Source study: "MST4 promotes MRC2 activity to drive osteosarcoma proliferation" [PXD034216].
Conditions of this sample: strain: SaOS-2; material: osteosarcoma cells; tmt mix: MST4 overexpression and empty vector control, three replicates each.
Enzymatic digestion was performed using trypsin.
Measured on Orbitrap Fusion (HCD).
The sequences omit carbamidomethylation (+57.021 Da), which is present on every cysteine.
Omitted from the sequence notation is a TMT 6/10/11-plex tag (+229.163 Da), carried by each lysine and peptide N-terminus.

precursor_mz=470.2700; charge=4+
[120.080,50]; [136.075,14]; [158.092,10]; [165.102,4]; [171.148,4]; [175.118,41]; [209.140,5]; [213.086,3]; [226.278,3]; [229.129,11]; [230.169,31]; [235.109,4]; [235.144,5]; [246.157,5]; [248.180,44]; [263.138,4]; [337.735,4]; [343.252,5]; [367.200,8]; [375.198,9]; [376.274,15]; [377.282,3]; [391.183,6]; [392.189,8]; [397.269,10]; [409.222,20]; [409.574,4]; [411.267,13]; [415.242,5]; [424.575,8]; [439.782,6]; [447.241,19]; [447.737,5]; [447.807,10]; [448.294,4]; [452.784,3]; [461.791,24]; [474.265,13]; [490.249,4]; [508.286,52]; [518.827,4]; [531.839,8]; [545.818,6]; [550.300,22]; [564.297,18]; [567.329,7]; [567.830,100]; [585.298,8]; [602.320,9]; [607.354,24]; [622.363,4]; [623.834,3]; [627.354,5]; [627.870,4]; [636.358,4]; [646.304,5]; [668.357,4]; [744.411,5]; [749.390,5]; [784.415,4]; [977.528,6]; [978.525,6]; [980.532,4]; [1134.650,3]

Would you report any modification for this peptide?
No modification to report.

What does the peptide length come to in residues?
The peptide has 12 residues.

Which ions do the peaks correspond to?
120.08: F immonium
136.08: Y immonium
158.09: y1-NH3
175.12: y1
213.09: internal-PD
229.13: y2-NH3
230.17: intact tag
235.11: internal-SF
235.14: internal-VY-CO
246.16: y2
263.14: internal-VY
337.74: b2 2+
392.19: y3-NH3
409.22: y3
411.27: b3 2+
424.58: b7 3+
452.78: b4-H2O 2+
461.79: b4 2+
508.29: y4
567.83: b6 2+
607.35: y5
627.35: b7-H2O 2+
636.36: b7 2+
744.41: y6
1134.65: b6

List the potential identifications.
KSFTPDHVVYAR (99%)

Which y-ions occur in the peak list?
y1, y2, y3, y4, y5 and y6.

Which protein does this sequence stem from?
Caveolae-associated protein 1 (CAVIN1, Q6NZI2), residues 299 to 310.

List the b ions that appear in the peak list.
b2, b3, b4, b6 and b7.

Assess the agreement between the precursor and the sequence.
Calculation gives m/z 470.2714, hence an error of -3.0 ppm.